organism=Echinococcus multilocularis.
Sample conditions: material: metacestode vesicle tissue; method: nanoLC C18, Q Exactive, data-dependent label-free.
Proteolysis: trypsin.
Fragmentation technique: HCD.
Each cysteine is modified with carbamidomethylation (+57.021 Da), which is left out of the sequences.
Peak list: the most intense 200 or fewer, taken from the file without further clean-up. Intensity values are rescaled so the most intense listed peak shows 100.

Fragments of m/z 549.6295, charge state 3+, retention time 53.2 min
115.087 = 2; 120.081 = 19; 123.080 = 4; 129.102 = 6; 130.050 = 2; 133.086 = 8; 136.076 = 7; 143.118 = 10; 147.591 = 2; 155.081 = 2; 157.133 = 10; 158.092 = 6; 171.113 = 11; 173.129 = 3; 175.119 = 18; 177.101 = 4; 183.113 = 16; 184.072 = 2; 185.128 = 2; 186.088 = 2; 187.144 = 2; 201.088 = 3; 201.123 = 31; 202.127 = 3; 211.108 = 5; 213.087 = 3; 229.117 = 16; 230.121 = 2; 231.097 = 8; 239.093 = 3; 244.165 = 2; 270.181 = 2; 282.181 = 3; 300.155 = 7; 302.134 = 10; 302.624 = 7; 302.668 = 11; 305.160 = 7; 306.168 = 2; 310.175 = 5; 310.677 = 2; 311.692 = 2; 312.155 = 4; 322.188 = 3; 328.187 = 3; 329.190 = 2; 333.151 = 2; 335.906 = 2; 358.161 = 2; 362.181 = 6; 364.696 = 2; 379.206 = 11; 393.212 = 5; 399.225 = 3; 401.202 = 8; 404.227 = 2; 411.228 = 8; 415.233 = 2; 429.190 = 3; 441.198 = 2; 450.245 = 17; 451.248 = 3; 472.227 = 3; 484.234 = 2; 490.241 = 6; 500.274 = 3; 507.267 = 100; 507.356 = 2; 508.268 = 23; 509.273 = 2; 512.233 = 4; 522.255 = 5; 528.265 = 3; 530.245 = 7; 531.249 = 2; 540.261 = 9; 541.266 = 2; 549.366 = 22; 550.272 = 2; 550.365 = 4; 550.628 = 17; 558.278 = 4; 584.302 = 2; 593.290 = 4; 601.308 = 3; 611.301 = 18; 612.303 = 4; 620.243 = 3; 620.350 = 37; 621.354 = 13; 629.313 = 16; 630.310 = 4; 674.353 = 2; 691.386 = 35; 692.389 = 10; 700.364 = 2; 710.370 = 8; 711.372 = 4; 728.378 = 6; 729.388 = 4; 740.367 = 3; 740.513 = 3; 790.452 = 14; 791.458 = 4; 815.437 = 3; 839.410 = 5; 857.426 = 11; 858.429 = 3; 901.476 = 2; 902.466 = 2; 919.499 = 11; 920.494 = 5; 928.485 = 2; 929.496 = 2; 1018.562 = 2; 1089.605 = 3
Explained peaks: y1 = 175.119 | y2 = 322.188 | y3 = 379.206 | y4 = 450.245 | y5 = 507.267 | y6 = 620.350 | y7 = 691.386 | y8 = 790.452 | y9 = 919.499 | y10 = 1018.562 | y11 = 1089.605 | b2 = 229.117 | b3 = 328.187 | b5 = 558.278 | b6 = 629.313 | b7 = 728.378 | b8 = 857.426 | y1-NH3 = 158.092 | y2-NH3 = 305.160 | y3-NH3 = 362.181 | y5-NH3 = 490.241 | y7-NH3 = 674.353 | y9-H2O = 901.476 | y9-NH3 = 902.466 | y12-NH3²⁺ = 601.308 | b2-H2O = 211.108 | b3-H2O = 310.175 | b4-H2O = 411.228 | b5-H2O = 540.261 | b6-H2O = 611.301 | b7-H2O = 710.370 | b8-H2O = 839.410 | a2 = 201.123 | internal AV-CO = 143.118 | internal AI-CO = 157.133 | internal AV = 171.113 | internal AI = 185.128 | internal GAG = 186.088 | internal EA = 201.088 | internal TE-H2O = 213.087 | internal TE = 231.097 | internal EAV = 300.155 | internal TEA = 302.134 | internal AVEV = 399.225 | internal VTEA = 401.202 | F immonium = 120.081 | a2 13C = 202.127 | b2 13C = 230.121 | y4 13C = 451.248 | y5 13C = 508.268 | y5 13C2 = 509.273 | b5-H2O 13C = 541.266 | b6-H2O 13C = 612.303 | y6 13C = 621.354 | b6 13C = 630.310 | y7 13C = 692.389 | b7-H2O 13C = 711.372 | b7 13C = 729.388 | y8 13C = 791.458 | b8 13C = 858.429
Shortlist:
1) EVVTEAVEVAIGAGFR (confidence 99%)
PTMs: none | Precursor mass error: -0.5 ppm | Share of listed intensity explained: 73% | Cleavages seen: 13 of 15 | Source protein: Aldo keto reductase family 1 member B4 (EmuJ_000156400, A0A087VZW9) | Species: Echinococcus multilocularis | Order taken from the database: E1-V2, T4-E5